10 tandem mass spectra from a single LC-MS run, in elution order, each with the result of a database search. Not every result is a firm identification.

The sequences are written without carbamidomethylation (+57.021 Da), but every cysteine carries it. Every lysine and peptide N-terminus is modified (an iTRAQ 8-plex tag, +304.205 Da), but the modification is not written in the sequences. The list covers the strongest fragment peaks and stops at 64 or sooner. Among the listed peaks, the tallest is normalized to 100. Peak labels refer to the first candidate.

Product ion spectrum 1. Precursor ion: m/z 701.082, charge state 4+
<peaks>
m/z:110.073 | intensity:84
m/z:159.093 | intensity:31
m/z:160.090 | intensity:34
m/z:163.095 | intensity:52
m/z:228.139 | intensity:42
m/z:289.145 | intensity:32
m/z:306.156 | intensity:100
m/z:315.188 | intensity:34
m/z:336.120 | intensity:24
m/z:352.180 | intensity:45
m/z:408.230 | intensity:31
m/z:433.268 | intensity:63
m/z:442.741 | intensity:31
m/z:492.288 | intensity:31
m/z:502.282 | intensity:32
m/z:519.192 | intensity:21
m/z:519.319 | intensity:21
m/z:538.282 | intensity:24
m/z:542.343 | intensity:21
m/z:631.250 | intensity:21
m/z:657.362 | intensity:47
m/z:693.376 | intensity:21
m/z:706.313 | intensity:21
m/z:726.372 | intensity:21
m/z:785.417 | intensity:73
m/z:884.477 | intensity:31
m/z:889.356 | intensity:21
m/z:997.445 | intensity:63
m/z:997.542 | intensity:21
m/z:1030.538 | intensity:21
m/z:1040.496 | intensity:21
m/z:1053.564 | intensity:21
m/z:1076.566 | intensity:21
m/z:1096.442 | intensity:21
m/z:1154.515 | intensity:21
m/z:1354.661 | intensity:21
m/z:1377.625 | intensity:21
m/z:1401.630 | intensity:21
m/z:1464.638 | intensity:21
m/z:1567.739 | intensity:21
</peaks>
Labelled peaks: 110.073: imm H; 306.156: y2; 433.268: b1; 442.741: b6++; 492.288: b7++; 502.282: b2-H2O; 538.282: b12+++; 657.362: b3; 785.417: b5; 884.477: b6; 997.445: y8-CH4SO
Candidate peptides:
* QSHAGVVQYSHNQM(ox)QEHVDMR	high
Monoisotopic mass: 2800.3076 Da; Cleavages seen: 7 of 20; Organism: Felis catus

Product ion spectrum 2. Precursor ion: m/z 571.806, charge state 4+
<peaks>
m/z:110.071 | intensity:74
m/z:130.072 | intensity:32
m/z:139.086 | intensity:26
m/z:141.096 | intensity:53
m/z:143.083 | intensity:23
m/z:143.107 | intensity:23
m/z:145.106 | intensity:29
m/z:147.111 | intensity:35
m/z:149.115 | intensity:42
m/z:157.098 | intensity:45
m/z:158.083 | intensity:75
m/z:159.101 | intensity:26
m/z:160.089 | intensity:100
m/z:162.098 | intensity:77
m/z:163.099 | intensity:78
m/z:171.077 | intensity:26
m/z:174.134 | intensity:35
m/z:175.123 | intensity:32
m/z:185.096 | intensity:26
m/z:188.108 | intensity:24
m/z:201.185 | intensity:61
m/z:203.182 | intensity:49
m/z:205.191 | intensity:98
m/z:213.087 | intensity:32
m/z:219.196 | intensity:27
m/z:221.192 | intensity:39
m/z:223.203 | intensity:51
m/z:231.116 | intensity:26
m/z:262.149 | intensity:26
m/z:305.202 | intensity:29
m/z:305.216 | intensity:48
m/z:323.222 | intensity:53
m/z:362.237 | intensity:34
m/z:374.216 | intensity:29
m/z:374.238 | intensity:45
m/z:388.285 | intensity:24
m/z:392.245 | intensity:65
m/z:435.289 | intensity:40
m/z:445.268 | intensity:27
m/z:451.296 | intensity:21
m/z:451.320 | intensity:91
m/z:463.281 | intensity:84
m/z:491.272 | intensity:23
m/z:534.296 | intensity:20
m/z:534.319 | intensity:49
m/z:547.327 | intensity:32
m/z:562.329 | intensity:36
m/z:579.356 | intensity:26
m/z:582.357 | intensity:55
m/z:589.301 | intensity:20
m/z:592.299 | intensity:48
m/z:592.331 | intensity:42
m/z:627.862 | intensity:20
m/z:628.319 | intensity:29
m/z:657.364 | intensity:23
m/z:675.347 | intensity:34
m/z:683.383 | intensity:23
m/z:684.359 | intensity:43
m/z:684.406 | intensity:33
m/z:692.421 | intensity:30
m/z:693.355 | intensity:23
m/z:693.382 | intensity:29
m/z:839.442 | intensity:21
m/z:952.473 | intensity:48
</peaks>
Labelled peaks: 305.216: tag ion; 392.245: b1; 435.289: a2; 445.268: b2-H2O; 451.320: y1; 463.281: b2; 582.357: y2; 592.331: b3; 627.862: b6++; 683.383: b7-H2O++; 693.382: b4
Candidate peptides:
* SAETEKEM(ox)ATMK	high
* SAETEKEMATM(ox)K	very low
Too few site-determining ions to place the modification firmly.
Monoisotopic mass: 2283.2218 Da; Cleavages seen: 7 of 11

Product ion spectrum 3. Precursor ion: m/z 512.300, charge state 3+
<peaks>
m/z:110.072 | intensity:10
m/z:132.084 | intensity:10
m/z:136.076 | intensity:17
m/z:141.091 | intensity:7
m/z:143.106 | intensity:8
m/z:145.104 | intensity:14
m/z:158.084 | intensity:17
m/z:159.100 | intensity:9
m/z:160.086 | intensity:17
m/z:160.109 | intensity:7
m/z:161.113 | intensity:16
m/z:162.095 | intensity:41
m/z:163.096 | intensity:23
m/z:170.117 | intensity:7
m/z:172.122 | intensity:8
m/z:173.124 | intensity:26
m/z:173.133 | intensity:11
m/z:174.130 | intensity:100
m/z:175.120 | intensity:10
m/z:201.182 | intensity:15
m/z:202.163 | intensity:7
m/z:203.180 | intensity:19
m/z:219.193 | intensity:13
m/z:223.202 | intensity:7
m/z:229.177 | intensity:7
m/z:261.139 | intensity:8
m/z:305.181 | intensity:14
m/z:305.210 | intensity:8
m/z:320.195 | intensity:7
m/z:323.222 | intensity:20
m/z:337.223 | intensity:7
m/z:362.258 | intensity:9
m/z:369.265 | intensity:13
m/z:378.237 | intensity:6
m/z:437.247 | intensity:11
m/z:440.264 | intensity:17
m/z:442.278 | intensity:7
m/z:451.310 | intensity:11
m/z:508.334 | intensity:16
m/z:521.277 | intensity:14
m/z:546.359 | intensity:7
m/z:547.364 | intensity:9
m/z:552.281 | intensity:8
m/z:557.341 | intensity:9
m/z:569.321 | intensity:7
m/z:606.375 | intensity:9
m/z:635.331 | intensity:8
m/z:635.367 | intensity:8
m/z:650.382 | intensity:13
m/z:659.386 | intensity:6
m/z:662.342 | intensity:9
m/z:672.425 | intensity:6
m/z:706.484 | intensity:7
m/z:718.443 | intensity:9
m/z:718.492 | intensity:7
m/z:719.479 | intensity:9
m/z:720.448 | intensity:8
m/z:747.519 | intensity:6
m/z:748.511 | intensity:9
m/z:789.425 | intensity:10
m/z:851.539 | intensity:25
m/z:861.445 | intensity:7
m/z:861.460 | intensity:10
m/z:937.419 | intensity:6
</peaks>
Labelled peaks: none made
Candidate peptides: no confident match

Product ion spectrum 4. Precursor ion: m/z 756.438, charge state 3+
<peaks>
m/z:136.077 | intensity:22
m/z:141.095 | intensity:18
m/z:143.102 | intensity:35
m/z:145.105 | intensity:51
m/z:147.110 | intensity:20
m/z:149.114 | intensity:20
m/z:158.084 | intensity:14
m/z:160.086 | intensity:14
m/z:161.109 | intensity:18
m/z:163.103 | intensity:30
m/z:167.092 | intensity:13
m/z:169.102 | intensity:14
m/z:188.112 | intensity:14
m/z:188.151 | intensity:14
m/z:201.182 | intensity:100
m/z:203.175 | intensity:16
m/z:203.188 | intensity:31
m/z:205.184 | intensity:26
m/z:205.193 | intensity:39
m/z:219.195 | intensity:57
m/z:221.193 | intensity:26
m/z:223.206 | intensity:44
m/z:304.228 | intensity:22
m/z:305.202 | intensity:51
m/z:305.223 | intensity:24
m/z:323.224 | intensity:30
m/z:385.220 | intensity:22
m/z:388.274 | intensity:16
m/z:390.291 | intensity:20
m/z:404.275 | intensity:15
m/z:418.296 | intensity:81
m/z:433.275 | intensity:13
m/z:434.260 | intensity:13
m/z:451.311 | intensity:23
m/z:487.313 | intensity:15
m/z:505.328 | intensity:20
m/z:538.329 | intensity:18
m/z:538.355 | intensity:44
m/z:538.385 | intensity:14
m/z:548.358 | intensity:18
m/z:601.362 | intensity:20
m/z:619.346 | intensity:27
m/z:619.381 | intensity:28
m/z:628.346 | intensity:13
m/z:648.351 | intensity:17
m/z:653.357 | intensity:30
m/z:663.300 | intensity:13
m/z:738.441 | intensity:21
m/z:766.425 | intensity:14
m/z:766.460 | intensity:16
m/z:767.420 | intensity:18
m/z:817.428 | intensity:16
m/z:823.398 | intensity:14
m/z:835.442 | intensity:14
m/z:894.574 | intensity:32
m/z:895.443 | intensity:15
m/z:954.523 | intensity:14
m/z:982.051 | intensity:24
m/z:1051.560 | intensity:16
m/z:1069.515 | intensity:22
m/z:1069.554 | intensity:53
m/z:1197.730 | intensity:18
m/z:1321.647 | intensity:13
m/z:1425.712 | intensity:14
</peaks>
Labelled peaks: 418.296: b1; 451.311: y1; 487.313: b2-H2O; 505.328: b2; 538.355: y2; 601.362: b3-H2O; 619.381: b3; 954.523: b6; 1069.554: b7
Candidate peptides:
* ISNFSTDIKDSK	moderate

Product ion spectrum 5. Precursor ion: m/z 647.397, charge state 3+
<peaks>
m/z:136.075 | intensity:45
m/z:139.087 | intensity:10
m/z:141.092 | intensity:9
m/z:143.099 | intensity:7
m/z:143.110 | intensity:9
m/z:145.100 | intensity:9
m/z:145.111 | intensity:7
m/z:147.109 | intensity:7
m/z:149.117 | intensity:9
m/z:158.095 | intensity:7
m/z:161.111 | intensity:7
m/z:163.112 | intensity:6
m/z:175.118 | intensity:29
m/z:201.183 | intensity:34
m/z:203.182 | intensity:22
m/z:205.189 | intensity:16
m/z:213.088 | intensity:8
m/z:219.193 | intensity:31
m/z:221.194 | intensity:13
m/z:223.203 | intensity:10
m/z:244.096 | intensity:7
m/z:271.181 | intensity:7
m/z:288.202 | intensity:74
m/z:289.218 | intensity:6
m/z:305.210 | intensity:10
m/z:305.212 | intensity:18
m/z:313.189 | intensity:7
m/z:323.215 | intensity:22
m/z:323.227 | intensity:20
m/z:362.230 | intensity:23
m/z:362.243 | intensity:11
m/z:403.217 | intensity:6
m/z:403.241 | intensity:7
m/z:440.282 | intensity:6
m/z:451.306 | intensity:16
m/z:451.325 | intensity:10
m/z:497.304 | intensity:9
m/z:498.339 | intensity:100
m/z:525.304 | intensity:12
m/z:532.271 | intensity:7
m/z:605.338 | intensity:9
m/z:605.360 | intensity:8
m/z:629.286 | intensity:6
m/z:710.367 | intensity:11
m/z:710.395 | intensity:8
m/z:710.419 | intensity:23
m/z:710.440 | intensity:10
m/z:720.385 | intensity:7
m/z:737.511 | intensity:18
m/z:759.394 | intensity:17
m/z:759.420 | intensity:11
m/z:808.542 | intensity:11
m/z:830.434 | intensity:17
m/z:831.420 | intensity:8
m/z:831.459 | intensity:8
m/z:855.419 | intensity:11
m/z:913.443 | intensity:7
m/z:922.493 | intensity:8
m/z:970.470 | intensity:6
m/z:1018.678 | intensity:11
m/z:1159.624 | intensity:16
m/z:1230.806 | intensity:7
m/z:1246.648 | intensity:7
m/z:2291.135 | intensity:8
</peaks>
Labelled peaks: 158.095: y1-NH3; 175.118: y1; 288.202: y2; 305.212: tag ion; 498.339: y4; 710.419: y6; 737.511: b1; 808.542: b2; 922.493: y8; 1018.678: b4
Candidate peptides:
* KAPLPDPDPLLR	very high
Monoisotopic mass: 1939.1716 Da; Cleavages seen: 7 of 11; Organism: Felis catus

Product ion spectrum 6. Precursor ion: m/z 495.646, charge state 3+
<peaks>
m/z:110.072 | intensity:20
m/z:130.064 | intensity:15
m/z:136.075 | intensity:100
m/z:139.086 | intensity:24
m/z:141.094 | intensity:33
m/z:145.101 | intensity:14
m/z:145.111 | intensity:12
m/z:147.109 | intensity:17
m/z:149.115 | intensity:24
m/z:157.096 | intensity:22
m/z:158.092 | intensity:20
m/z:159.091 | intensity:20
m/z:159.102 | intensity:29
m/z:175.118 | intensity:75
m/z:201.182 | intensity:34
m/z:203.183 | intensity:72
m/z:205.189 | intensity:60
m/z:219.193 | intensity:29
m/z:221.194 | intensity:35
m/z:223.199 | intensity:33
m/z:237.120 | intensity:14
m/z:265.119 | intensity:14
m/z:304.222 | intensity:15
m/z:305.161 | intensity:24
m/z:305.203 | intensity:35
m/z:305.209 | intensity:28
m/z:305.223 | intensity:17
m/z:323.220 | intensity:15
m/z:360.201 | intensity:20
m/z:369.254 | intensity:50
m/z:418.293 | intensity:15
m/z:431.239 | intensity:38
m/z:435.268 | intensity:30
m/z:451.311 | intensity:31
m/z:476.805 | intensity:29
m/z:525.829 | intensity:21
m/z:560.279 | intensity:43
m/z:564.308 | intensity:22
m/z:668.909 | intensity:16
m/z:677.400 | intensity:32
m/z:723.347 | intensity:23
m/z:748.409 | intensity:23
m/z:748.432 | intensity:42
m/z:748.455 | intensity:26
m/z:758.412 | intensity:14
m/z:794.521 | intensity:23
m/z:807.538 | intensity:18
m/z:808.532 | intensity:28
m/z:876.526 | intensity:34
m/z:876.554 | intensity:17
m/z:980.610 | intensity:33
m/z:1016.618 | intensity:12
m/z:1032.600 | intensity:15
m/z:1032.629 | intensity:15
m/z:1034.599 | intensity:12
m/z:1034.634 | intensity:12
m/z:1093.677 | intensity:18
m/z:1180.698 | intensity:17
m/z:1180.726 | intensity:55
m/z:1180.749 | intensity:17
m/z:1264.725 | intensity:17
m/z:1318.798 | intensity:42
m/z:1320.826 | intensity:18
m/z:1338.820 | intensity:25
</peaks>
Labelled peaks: 158.092: y1-NH3; 175.118: y1; 305.161: y2-NH3; 305.209: tag ion; 369.254: b1++; 435.268: y3; 525.829: b4++; 564.308: y4; 677.400: y5; 748.432: y6; 808.532: b2
Candidate peptides:
* KALELFR	high
Monoisotopic mass: 1483.9336 Da; Cleavages seen: 5 of 6

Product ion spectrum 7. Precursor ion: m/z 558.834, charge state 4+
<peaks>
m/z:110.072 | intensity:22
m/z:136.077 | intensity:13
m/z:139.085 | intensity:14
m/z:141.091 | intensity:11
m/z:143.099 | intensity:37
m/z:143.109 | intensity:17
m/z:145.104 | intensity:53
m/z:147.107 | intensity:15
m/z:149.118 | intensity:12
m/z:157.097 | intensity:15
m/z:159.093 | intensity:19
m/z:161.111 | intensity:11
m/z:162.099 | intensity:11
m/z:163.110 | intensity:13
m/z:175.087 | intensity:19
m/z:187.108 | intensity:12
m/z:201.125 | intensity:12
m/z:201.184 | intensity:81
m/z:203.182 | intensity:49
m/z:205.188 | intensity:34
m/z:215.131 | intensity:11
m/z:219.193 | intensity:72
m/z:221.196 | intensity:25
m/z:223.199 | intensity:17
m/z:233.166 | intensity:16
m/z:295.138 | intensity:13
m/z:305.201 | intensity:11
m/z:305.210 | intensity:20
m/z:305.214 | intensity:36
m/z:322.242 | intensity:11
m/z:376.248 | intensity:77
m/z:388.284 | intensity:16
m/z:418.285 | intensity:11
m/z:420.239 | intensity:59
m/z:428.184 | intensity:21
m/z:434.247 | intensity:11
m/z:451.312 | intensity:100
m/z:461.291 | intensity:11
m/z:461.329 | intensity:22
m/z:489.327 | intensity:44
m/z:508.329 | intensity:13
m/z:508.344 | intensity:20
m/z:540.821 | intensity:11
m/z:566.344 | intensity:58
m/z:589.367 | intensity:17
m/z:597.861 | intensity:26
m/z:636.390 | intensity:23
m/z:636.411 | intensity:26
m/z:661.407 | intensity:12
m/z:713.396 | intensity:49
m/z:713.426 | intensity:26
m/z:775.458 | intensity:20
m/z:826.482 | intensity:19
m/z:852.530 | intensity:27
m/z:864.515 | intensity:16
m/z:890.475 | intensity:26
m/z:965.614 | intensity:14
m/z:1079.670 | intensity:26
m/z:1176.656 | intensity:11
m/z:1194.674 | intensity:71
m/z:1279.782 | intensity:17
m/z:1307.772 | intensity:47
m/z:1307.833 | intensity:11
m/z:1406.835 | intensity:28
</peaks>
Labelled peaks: 110.072: imm H; 305.210: tag ion; 420.239: b1; 451.312: y1; 566.344: y2; 713.396: b3; 826.482: b4
Candidate peptides:
* DRHIKLHTGDK	low

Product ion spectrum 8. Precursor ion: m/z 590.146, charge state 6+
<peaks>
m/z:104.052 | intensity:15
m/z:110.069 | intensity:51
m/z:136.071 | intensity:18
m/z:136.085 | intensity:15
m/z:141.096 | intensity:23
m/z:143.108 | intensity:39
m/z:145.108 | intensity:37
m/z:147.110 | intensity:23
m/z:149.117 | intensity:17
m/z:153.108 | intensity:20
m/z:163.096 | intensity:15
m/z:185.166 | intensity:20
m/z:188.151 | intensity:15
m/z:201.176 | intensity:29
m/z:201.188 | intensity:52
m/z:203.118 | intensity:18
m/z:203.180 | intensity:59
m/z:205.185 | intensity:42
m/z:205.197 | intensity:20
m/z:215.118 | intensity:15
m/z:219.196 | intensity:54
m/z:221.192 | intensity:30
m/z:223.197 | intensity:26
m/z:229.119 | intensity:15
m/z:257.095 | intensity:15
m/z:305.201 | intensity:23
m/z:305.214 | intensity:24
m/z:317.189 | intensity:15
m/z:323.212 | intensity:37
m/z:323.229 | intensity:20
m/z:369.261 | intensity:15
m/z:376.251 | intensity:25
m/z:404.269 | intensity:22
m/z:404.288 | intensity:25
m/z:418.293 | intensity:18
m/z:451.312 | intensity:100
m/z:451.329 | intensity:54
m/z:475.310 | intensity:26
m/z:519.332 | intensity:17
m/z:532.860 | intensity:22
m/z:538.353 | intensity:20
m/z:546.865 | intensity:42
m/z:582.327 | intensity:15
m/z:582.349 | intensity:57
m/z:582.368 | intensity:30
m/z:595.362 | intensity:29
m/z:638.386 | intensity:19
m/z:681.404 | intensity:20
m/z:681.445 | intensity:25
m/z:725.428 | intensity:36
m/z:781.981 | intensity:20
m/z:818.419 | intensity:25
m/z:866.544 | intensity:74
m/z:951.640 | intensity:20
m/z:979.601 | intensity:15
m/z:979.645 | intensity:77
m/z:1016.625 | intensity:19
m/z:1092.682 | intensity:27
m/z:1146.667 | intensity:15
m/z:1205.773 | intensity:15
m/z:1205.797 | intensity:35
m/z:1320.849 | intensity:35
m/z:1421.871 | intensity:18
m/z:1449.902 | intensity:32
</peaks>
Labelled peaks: 110.069: imm H; 404.269: b1; 451.312: y1; 475.310: b2; 538.353: y2; 595.362: y3; 818.419: b5
Candidate peptides:
* VANDNAPEHALRPGFLSTFALATDQGSK	low

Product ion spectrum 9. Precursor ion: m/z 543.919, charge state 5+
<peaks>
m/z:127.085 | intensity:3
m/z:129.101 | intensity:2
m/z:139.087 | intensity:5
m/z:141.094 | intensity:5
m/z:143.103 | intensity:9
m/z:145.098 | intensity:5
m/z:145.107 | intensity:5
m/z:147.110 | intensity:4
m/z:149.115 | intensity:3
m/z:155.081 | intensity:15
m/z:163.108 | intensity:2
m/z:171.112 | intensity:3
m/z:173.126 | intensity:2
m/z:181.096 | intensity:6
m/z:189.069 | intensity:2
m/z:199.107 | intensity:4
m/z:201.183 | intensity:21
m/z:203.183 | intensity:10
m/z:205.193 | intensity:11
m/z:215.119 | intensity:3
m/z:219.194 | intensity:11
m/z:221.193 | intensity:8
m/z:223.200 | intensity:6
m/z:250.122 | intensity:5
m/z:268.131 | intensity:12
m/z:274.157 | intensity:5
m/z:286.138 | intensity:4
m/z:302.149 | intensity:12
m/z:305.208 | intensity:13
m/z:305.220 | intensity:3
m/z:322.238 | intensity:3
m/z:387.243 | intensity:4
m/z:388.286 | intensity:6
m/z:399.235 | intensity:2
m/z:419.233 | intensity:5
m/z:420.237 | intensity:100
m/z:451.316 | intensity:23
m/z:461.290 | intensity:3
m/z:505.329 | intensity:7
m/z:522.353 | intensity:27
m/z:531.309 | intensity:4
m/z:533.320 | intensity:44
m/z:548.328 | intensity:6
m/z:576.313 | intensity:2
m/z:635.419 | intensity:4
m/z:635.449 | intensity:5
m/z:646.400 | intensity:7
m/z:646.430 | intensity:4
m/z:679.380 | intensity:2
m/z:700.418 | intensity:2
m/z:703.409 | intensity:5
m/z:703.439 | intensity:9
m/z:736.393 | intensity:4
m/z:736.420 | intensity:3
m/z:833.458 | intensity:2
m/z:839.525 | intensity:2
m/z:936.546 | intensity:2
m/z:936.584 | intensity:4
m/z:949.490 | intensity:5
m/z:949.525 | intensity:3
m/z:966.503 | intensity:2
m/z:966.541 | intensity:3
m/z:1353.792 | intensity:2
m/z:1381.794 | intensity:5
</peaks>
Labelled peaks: 127.085: int PG-CO; 155.081: int PG; 171.112: int IG; 181.096: int PT-H2O; 189.069: int GM; 199.107: int PT; 286.138: int PTS; 302.149: int PGF; 420.237: b1; 451.316: y1; 505.329: a2; 522.353: y2; 533.320: b2; 548.328: int DK; 646.400: b3; 736.393: int GMDK; 839.525: y5; 936.584: y6; 949.490: b6; 1353.792: a7; 1381.794: b7
Candidate peptides:
* DIIGMDKPTSLPGFLAK	very high
Monoisotopic mass: 2714.5809 Da; Cleavages seen: 9 of 16; Organism: Felis catus

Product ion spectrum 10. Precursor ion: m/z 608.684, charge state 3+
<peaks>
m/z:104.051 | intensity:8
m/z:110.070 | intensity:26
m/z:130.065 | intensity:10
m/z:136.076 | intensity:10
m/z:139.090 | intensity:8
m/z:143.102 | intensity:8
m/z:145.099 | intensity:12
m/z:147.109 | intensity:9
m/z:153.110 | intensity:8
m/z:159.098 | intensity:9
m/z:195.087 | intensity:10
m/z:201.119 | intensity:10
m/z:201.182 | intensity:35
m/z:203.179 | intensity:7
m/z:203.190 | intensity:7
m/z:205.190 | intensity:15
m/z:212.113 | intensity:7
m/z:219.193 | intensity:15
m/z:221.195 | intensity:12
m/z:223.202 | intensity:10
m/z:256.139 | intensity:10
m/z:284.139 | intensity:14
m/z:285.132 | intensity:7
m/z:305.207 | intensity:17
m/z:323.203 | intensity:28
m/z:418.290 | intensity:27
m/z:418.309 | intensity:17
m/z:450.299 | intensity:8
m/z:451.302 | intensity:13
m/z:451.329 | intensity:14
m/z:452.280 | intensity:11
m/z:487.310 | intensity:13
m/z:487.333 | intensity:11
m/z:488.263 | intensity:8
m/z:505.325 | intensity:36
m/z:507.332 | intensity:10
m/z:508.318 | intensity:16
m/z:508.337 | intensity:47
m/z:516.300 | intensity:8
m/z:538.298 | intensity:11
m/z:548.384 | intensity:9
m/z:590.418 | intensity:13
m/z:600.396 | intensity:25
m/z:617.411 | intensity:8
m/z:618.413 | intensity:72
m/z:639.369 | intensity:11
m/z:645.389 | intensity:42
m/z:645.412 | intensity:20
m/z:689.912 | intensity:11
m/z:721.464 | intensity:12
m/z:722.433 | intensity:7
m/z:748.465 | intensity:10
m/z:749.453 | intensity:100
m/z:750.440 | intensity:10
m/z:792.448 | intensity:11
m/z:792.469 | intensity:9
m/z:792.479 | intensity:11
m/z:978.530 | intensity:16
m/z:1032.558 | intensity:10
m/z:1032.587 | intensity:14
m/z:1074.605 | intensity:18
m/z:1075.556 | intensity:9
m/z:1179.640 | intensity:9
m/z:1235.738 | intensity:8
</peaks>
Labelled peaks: 104.051: imm M; 110.070: imm H; 195.087: int HG; 284.139: int PW; 285.132: int FH; 323.203: y3++; 418.290: b1; 487.310: b2-H2O; 505.325: b2; 508.337: y2; 538.298: y6++; 590.418: a3; 600.396: b3-H2O; 618.413: b3; 645.389: y3; 749.453: b4; 792.469: y4; 978.530: y5; 1032.587: b6; 1179.640: b7
Candidate peptides:
* LSLMPWFHGK	very high
Monoisotopic mass: 1823.0378 Da; Cleavages seen: 8 of 9

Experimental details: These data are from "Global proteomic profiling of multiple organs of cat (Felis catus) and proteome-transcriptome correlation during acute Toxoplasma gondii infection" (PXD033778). Organism(s): Felis catus. Sample details: time: 7 days post-infection. The digest was prepared with trypsin. Acquisition instrument: TripleTOF 5600.